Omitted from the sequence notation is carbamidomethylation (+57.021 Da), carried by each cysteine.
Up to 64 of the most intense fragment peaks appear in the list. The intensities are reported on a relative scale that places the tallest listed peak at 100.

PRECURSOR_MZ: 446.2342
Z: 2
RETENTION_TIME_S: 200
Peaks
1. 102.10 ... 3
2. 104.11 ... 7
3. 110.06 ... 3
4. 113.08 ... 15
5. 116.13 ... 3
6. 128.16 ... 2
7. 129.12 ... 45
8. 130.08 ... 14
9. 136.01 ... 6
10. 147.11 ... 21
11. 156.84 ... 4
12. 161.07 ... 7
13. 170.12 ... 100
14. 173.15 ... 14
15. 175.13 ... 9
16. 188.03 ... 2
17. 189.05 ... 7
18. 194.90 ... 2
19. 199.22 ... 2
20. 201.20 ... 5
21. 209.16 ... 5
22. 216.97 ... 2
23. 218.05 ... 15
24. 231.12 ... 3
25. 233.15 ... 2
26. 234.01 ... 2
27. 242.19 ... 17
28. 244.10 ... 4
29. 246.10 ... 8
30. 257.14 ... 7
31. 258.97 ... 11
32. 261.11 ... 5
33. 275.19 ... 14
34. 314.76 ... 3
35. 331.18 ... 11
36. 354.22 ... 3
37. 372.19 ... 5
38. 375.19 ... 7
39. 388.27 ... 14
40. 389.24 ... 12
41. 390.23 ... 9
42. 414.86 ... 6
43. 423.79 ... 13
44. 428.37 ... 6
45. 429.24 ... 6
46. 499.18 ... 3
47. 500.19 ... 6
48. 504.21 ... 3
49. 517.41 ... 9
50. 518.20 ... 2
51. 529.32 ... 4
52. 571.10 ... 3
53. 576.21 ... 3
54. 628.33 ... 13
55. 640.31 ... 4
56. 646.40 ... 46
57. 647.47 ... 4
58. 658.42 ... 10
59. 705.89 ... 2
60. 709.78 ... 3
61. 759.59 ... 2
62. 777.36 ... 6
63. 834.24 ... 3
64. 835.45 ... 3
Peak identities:
104.11	Imm-M
129.12	y1-H2O
147.11	y1
218.05	a2
246.10	b2
275.19	y2
375.19	b3
388.27	y3
504.21	b4
517.41	y4
628.33	y5-H2O
646.40	y5
647.47	y5 13C
777.36	y6
ID: NMEELKK
Certainty: 0.50
Not ruled out: NMEEIKK - 0.50
Precursor neutral mass: 890.454 Da

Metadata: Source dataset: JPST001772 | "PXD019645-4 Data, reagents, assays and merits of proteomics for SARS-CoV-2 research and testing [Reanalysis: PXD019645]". Enzymatic digestion was performed using trypsin. The mass spectrometer was Orbitrap Fusion Lumos. Fragment tolerance: 0.5 m/z.